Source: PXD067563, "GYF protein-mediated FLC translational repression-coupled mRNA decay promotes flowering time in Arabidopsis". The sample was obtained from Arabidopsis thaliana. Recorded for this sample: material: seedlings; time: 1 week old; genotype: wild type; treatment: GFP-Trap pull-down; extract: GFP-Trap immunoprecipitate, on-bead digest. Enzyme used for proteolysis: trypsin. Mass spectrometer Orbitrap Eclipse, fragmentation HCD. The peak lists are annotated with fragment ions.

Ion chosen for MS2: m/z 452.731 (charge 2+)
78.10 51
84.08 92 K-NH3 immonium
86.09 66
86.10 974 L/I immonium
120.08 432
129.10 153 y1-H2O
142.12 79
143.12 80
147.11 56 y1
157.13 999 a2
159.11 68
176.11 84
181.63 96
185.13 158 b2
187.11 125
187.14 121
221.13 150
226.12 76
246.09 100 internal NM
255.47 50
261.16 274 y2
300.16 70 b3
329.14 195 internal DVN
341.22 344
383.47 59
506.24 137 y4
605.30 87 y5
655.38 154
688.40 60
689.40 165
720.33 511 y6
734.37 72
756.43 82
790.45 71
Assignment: AIDVNMNK (very strong, 99%)
Modified residues: none; Chemical formula: C37H65N11O13S; Monoisotopic mass: 903.4484 Da; Explained intensity: 60%; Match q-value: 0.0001; Stretches of unproven order: A1-I2, N5-M6